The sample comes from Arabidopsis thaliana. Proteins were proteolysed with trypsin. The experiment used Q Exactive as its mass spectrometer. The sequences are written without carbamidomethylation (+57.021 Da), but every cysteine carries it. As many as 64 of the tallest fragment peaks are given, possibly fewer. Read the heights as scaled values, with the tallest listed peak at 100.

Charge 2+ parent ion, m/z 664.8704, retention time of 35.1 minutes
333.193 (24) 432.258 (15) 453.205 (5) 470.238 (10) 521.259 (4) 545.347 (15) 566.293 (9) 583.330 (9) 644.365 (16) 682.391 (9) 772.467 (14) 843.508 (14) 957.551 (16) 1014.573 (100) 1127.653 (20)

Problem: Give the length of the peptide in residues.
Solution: 12 amino acid residues.

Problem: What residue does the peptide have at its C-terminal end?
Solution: Lysine [K].

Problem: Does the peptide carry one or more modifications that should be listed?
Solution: None to report.

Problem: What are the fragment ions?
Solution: 333.193 y2 +WK, 432.258 y3 +V, 545.347 y4 +L, 772.467 y6 +NI, 843.508 y7 +A, 957.551 y8 +N, 1014.573 y9 +G, 1127.653 y10 +I

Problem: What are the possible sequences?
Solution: NSIGNANILVWK - 0.99

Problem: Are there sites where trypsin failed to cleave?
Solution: Missed sites: 0.

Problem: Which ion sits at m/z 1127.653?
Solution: The annotation at m/z 1127.653 is y10, which stands for the last 10 residues (IGNANILVWK), charge 1+.

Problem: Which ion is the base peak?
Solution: Peak at m/z 1014.573, assigned y9: the last 9 residues (GNANILVWK), charge 1+.